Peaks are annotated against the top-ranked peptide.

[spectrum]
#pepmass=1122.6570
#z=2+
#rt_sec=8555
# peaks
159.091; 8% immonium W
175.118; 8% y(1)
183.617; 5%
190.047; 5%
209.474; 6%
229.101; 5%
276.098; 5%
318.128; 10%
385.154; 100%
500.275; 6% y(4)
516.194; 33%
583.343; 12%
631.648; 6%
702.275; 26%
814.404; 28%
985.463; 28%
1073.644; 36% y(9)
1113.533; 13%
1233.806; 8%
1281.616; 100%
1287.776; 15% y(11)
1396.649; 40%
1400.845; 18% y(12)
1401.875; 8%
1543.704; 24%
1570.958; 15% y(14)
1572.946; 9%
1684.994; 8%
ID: WTTTALGLLTIPIIIHPIDR
Conf.: 90%
Modifications: none
Formula: C106H174N26O27
Precursor error: -2.1 ppm
Share of listed intensity explained: 18%
Backbone bonds with an ion: 6 of 19
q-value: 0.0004
Protein's organism: Homo sapiens

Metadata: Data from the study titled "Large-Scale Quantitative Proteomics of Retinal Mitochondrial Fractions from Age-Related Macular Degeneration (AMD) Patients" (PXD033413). Sample: Homo sapiens. The sample: material: retinal pigment epithelium, organelle-enriched fraction; clinical group: no AMD (Minnesota Grading System stage 1). Protein cleavage by trypsin. Instrument of acquisition: Orbitrap Fusion Lumos.